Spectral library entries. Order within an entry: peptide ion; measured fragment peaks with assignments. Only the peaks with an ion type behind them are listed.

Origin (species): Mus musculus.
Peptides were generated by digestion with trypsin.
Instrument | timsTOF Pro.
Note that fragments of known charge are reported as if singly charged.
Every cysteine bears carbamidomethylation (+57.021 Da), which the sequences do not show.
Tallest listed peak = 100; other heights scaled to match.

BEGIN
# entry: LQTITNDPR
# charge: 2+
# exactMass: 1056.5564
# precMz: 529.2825
| 质荷比 | 相对强度 % | 归属 |
| ---: | ---: | ---: |
| 272.169 | 100 | y2 |
| 325.184 | 9 | b3-H2O |
| 343.198 | 11 | b3 |
| 387.193 | 9 | y3 |
| 501.238 | 8 | y4 |
| 602.288 | 36 | y5 |
| 715.370 | 20 | y6 |
| 816.412 | 83 | y7 |
END
Estimated confidence: 0.99